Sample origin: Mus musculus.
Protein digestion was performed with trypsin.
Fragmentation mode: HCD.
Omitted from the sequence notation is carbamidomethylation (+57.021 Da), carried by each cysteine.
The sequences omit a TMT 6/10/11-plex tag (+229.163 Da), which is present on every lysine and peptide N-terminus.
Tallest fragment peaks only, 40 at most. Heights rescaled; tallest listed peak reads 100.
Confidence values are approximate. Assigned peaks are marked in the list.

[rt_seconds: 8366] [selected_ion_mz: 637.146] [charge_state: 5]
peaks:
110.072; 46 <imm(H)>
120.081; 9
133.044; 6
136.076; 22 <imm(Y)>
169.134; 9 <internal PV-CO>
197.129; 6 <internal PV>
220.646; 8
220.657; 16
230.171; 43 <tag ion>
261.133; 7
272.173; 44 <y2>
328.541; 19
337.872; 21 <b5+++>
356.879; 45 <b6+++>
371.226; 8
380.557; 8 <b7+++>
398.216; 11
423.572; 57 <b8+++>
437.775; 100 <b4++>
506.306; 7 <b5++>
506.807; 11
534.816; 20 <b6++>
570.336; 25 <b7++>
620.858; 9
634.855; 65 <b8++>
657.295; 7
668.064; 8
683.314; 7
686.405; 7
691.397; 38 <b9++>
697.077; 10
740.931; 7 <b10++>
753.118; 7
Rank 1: AKTDHGAEIVYKSPVVSGDTS[Phospho]PR
Match probability: 55%
Next best: AKTDHGAEIVY[Phospho]KSPVVSGDTSPR, probability 15%; AKTDHGAEIVYKSPVVS[Phospho]GDTSPR, probability 10%; AKTDHGAEIVYKSPVVSGDT[Phospho]SPR, probability 5%
Organism: Mus musculus | Measured neutral mass: 3180.694 Da